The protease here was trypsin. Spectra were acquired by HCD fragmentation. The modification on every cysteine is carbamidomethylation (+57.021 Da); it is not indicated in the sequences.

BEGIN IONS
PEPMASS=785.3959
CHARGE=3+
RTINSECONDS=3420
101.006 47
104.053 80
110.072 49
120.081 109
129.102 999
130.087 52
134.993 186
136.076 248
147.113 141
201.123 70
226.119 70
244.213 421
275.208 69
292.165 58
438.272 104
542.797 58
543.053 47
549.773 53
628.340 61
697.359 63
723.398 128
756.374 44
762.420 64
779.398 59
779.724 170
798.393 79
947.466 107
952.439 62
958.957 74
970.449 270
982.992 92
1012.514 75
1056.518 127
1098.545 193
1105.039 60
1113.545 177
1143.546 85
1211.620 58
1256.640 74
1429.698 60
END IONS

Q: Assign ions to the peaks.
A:
- y1, 147.11
- y2, 275.21
- y3, 438.27
- y6, 697.36
- y7, 798.39
- y9, 970.45
- y10, 1098.55
- y10^2, 549.77
- y11, 1211.62
- y13, 1429.70
- y17^2, 947.47
- y18^2, 982.99
- y19^2, 1056.52
- y20^2, 1113.55
- b7, 762.42
- b9, 1012.51
- b10, 1143.55
- b11, 1256.64
- b18^2, 958.96
- y1-H2O, 129.10
- y1-NH3, 130.09
- y9-H2O, 952.44
- y20-NH3^2, 1105.04
- b2-NH3, 226.12
- precursor-H2O^3, 779.40
- precursor-NH3^3, 779.72
- internal-SL, 201.12
- internal-YK, 292.17
- imm(M), 104.05
- imm(F), 120.08
- imm(Y), 136.08

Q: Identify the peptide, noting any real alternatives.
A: KNFATSLYSMIKGDTSGDYKK
Match confidence: 0.99
Other possibilities: n/a

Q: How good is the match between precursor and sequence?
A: Taking 785.3947 as the calculated m/z, the error equals +1.5 ppm.

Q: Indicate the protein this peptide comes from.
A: Annexin A5 (ANXA5, P08758), residues 290 to 310.

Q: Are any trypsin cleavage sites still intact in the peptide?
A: Missed sites: 3, after K1, K12 and K20.